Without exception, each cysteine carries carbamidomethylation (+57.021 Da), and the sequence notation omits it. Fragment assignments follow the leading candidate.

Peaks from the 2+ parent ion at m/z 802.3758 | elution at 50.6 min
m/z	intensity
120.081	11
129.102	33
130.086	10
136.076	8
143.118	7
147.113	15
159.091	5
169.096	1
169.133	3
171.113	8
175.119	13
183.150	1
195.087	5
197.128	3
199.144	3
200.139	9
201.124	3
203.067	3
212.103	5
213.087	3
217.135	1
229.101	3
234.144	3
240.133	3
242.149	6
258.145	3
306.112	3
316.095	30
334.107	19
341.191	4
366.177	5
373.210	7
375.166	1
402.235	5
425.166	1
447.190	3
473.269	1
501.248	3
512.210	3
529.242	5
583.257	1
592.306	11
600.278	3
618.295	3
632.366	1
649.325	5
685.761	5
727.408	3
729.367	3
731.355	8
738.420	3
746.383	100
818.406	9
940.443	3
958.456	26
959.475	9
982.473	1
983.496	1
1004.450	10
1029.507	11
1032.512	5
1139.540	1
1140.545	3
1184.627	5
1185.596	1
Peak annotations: y1 147.113, y5 592.306, y6 649.325, y7 746.383, y9 958.456, y10 1029.507, b2 203.067, b3 334.107, b4 447.190, y1-H2O 129.102, y1-NH3 130.086, y2-H2O 200.139, y2-NH3 201.124, y7-NH3 729.367, y9-H2O 940.443, y11-H2O 1139.540, y11-NH3 1140.545, b3-H2O 316.095, a3 306.112, int. AP 169.096, int. PN 212.103, int. PD 213.087, int. IQ 242.149, int. PGPN 366.177, int. PNY 375.166, int. PGPNY 529.242, int. PGPNYA 600.278, immonium Y 136.076
Candidate: DSMIQAPDPGPNYAK
Posterior probability: 99%
Other contenders: none found
Modified residues: none
Elemental formula: C69H106N18O24S
Cleavages seen: 9 of 14
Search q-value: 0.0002

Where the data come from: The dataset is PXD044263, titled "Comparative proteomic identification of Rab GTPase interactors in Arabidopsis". Sampled organism(s): Arabidopsis thaliana. The sample: strain: Col-0; material: roots; treatment: naphthyl acetic acid; dose: 5 µM; time: 3 days after treatment (17 days growth); medium: 0.3x Murashige and Skoog, 1% sucrose, liquid; extract: anti-GFP co-immunoprecipitation of crosslinked microsomes. Enzyme: trypsin. Analysis was carried out on Q Exactive.